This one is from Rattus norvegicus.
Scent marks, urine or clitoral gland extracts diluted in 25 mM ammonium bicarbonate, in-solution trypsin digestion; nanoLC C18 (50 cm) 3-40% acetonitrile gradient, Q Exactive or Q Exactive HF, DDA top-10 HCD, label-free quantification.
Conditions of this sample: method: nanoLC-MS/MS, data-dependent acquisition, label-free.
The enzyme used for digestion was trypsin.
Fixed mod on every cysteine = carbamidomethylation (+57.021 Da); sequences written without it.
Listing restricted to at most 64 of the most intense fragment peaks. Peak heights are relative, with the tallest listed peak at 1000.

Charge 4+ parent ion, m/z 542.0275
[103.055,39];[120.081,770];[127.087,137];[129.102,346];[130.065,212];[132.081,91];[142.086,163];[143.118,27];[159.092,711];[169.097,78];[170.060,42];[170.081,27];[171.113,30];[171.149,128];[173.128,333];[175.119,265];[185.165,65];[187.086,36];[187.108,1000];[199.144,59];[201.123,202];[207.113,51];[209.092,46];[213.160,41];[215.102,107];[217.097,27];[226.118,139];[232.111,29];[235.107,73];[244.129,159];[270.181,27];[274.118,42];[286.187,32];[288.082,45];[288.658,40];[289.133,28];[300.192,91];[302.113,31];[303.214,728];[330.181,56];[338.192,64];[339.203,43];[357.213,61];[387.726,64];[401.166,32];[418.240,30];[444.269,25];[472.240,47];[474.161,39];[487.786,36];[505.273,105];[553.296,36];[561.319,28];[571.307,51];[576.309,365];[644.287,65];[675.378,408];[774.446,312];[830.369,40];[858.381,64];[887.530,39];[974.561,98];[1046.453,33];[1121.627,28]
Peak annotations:
ion	m/z
y1	175.119
y2	303.214
y3	418.240
y4	505.273
y4+++	169.097
y5	576.309
y5++	288.658
y6	675.378
y6++	338.192
y7	774.446
y7++	387.726
y8	887.530
y8++	444.269
y9	974.561
y9++	487.786
y10	1121.627
y10++	561.319
b2	215.102
b5	571.307
b8	858.381
y2-NH3	286.187
b5-H2O	553.296
a2	187.108
int. VA-CO	143.118
int. VA	171.113
int. VV-CO	171.149
int. SI-CO	173.128
int. IV-CO	185.165
int. VV	199.144
int. SI	201.123
int. FS-CO	207.113
int. IV	213.160
int. FS-H2O	217.097
int. FS	235.107
int. DK	244.129
int. VVA	270.181
int. DW-CO	274.118
int. N[Deamidated]GD	288.082
int. SIV	300.192
int. DW	302.113
int. DKL	357.213
int. LN[Deamidated]GD	401.166
int. DKLN[Deamidated]	472.240
int. N[Deamidated]GDW	474.161
immonium F	120.081
immonium W	159.092
Possible identities: {"DVDKLN[Deamidated]GDWFSIVVASDKR": 0.95}
Mods: deamidation on N6; Share of listed intensity explained: 82%; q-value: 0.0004; Neutral mass: 2164.081 Da